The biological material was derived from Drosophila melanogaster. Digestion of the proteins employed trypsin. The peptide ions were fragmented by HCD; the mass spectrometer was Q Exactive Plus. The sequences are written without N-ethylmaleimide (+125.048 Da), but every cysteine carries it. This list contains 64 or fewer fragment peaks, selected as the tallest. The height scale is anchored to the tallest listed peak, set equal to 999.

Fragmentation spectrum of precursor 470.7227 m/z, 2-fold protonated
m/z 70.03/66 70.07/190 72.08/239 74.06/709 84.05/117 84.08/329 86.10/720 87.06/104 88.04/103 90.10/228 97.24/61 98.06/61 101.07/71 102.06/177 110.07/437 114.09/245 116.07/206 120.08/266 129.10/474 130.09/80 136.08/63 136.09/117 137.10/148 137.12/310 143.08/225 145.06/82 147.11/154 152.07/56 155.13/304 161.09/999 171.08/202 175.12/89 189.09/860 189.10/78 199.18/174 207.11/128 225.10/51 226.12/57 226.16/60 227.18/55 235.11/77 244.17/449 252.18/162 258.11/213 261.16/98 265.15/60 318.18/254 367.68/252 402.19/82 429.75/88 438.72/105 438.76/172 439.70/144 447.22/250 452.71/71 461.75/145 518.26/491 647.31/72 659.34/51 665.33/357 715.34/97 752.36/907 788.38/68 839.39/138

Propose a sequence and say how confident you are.
TSSFAEGNK, confident

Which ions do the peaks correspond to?
| m/z | ion |
|---|---|
| 74.06 | a1 |
| 84.05 | immonium E-H2O |
| 84.08 | immonium K-NH3 |
| 87.06 | immonium N |
| 102.06 | immonium E |
| 120.08 | immonium F |
| 129.10 | y1-H2O |
| 130.09 | y1-NH3 |
| 147.11 | y1 |
| 161.09 | a2 |
| 171.08 | b2-H2O |
| 189.09 | b2 |
| 207.11 | int(SF-CO) |
| 235.11 | int(SF) |
| 258.11 | b3-H2O |
| 261.16 | y2 |
| 318.18 | y3 |
| 367.68 | y7-H2O(2+) |
| 447.22 | y4 |
| 518.26 | y5 |
| 647.31 | y6-H2O |
| 665.33 | y6 |
| 752.36 | y7 |
| 839.39 | y8 |

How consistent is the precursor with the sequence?
Calculated m/z: 470.7222; error: +1.1 ppm.

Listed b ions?
b2.

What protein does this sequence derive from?
Protein kinase shaggy (sgg, P18431), residues 7 to 15.